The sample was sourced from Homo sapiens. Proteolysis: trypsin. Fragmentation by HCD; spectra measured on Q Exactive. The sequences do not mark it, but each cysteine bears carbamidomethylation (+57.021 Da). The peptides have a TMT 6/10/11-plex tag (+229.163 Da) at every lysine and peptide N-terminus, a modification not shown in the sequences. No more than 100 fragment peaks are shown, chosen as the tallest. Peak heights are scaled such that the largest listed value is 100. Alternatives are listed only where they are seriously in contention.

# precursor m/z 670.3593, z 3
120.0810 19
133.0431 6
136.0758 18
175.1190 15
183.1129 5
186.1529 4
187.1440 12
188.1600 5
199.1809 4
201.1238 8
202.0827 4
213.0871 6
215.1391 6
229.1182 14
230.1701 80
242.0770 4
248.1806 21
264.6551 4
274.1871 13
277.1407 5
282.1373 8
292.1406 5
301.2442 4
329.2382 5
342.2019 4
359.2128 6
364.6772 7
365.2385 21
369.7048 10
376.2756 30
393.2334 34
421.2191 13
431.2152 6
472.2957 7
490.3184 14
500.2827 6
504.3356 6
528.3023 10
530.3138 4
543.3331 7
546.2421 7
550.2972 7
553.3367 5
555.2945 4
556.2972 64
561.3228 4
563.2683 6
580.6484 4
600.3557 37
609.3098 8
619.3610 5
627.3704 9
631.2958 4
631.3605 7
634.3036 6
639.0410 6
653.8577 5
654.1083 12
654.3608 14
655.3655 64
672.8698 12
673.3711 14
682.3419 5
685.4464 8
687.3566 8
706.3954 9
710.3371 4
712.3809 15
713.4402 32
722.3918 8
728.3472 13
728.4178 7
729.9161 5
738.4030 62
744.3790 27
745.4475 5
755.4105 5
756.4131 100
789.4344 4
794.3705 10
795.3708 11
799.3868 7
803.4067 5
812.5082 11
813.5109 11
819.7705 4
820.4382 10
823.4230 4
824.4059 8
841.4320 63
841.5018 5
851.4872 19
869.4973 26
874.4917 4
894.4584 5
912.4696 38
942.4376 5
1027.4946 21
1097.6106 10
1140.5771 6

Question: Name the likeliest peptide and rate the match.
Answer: YYVTIIDAPGHRDFI
Confidence: 99%
Also possible: none

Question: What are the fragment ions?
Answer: immonium F 120.08; immonium Y 136.08; int. VT-H2O 183.11; int. TI-CO 187.14; int. VT 201.12; int. TI 215.14; int. ID 229.12; cleaved tag 230.17; int. PGH 292.14; int. IID 342.20; a1 365.24; b1 393.23; y7(2+) 421.22; a2 528.30; y4 550.30; b2 556.30; int. PGHRD 563.27; a3 627.37; b3 655.37; y5 687.36; int. PGHRDF 710.34; a4 728.42; b4-H2O 738.40; y6 744.38; b4 756.41; y7-H2O 823.42; y7-NH3 824.41; y7 841.43; a5 841.50; b5-H2O 851.49; b5 869.50; y8-H2O 894.46; y8 912.47; y9 1027.49; b7 1097.61; y10 1140.58

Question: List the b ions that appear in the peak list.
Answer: b1, b2, b3, b4, b5 and b7.

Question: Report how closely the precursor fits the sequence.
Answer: With a calculated m/z of 670.3613, the error comes to -3.0 ppm.